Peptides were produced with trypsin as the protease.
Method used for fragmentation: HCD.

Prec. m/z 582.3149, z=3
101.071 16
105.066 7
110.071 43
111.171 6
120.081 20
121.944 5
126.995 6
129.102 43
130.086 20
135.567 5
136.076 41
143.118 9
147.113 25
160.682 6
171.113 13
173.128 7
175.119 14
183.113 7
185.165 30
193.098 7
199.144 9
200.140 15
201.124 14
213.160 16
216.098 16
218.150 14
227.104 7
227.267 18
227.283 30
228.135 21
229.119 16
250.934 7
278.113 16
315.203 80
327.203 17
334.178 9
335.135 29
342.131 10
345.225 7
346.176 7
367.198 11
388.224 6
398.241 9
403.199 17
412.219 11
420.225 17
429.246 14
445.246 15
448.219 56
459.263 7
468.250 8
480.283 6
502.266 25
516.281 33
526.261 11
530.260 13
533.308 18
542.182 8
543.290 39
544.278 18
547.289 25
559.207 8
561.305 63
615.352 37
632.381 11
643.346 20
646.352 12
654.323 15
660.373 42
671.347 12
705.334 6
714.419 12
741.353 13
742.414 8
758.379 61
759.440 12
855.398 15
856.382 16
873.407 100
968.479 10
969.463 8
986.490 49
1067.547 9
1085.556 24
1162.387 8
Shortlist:
  LGYNLVVLDSQNNPAK: 0.99
Modifications: none; Molecular formula: C77H125N21O25; Theoretical neutral mass: 1743.9155 Da; Precursor mass error: +4.2 ppm; Bonds covered: 14 of 15; Precursor neutral mass: 1743.923 Da; Residues the ladder does not order: L1-G2
Peak labels: immonium Q 101.071, y1-H2O 129.102, y1-NH3 130.086, immonium Y 136.076, a2 143.118, y1 147.113, b2 171.113, internal-LV-CO 185.165, internal-VV 199.144, y2-H2O 200.140, y2-NH3 201.124, internal-LV 213.160, internal-SQ 216.098, y2 218.150, internal-NL 228.135, internal-LD 229.119, internal-YN 278.113, y3 315.203, internal-NLV 327.203, b3 334.178, internal-GYN 335.135, y4-NH3 412.219, a4 420.225, y4 429.246, b4 448.219, y5-NH3 526.261, a5 533.308, y5 543.290, b5-NH3 544.278, b5 561.305, a6 632.381, b6-NH3 643.346, y6-NH3 654.323, b6 660.373, y6 671.347, y7-NH3 741.353, b7-NH3 742.414, y7 758.379, b7 759.440, y8-H2O 855.398, y8-NH3 856.382, y8 873.407, y9-H2O 968.479, y9-NH3 969.463, y9 986.490, y10-H2O 1067.547, y10 1085.556